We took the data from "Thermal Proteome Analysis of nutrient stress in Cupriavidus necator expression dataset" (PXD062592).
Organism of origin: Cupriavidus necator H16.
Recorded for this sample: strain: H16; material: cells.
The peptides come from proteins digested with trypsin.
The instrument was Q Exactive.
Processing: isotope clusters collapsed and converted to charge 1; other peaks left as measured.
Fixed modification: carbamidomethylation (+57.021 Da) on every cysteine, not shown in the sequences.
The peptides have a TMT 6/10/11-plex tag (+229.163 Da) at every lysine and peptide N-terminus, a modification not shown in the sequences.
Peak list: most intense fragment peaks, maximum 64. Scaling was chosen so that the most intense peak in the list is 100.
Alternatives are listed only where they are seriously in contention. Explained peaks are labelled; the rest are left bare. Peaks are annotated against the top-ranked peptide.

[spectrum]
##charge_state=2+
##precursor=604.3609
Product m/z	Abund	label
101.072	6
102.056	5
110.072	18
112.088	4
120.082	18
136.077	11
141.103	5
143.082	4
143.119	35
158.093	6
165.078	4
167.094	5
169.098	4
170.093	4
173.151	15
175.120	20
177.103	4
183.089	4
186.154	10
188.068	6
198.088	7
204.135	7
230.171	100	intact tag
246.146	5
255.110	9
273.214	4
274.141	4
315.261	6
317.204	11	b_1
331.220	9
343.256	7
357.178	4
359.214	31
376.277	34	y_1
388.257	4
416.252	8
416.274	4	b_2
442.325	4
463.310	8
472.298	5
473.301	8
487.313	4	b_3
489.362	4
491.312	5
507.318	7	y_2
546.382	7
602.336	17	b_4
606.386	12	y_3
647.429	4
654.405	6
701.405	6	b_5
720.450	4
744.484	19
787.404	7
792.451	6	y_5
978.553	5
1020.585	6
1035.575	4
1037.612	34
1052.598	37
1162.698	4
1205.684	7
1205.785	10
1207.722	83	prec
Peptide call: SVADVMK
Estimated confidence: very likely
Runners-up: -
Elemental formula: C47[13C]8H96N10[15N]2O15S | Monoisotopic mass: 1206.7048 Da | Backbone bonds with an ion: 6 of 6 | Source protein: Glutamine synthetase (glnA1, Q0K990) | Taxon: Cupriavidus necator | Precursor neutral mass: 1206.707 Da | Specificity: one end was not made by the enzyme